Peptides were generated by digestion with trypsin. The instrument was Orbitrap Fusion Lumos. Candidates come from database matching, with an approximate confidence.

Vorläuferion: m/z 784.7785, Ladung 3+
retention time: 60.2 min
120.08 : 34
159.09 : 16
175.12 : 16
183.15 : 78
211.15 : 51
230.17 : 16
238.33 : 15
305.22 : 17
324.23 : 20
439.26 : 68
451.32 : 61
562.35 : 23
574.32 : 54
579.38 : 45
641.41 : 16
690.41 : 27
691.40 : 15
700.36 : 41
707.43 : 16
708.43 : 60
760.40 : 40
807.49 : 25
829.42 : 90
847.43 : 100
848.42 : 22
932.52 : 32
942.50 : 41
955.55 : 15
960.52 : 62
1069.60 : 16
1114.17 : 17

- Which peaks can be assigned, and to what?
  F immonium	120.08
W immonium	159.09
internal-IP-CO	183.15
internal-IP	211.15
whole tag	305.22
internal-IPI	324.23
internal-PILD	439.26
y1	451.32
y2-NH3	562.35
b3	574.32
y2	579.38
y3-H2O	690.41
y3-NH3	691.40
y3	708.43
b4	760.40
y4	807.49
b5-H2O	829.42
b5	847.43
a6	932.52
b6-H2O	942.50
b6	960.52

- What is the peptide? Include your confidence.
  1. (tmtpro)-GPDWSIPILDFVEQK(tmtpro) 0.99